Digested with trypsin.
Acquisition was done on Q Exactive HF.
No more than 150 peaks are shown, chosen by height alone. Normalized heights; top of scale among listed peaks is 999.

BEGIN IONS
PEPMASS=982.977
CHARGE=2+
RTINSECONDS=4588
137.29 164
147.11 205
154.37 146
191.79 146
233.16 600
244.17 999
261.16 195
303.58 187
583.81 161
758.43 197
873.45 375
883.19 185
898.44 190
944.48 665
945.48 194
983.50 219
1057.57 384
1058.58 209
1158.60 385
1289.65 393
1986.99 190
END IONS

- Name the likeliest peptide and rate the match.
  FLDGNEMTLADC[+71.0371]NLLPK
Confidence in the match: 0.99

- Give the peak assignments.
    244.17 y2
  944.48 y8
  233.16 a2
  1289.65 y11
  1158.60 y10
  1057.57 y9
  873.45 y7
  1058.58 y9 13C
  147.11 y1
  758.43 y6
  261.16 b2
  945.48 y8 13C

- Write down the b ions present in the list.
  b2.

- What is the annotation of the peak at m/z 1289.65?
  m/z 1289.65 is y11: the last 11 residues (MTLADCNLLPK), charge 1+.